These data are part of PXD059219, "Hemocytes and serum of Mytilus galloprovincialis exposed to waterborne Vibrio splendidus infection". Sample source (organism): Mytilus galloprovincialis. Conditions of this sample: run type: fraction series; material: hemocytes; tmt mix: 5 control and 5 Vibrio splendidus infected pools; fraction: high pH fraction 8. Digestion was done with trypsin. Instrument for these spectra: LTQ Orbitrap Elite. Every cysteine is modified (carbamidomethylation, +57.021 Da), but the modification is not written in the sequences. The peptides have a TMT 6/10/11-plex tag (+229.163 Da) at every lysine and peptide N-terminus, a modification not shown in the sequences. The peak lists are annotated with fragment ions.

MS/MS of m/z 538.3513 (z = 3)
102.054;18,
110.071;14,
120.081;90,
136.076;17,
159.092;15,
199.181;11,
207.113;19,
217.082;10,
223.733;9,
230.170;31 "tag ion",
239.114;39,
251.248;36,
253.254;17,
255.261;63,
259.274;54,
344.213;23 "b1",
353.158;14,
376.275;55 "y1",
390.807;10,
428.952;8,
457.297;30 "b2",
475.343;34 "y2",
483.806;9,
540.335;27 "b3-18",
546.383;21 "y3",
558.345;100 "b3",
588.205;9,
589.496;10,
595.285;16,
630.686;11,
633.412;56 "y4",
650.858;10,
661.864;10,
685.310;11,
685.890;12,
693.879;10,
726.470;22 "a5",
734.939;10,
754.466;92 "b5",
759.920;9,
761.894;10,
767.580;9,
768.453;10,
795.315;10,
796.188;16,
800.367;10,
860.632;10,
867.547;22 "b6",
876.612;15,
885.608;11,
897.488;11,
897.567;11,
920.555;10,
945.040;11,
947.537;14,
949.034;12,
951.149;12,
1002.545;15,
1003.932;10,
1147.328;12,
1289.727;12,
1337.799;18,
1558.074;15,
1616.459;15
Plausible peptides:
#1 NLTPVLISAVK	99%
Mods: only the fixed ones; Elemental formula: C69[13C]8H135N15[15N]2O19; Calculated monoisotopic mass: 1612.0329 Da; Matched intensity: 38%; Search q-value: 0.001; From protein: Vinculin (MGAL_10B058989, A0A8B6BJ49); Organism: Mytilus galloprovincialis; Measured neutral mass: 1612.032 Da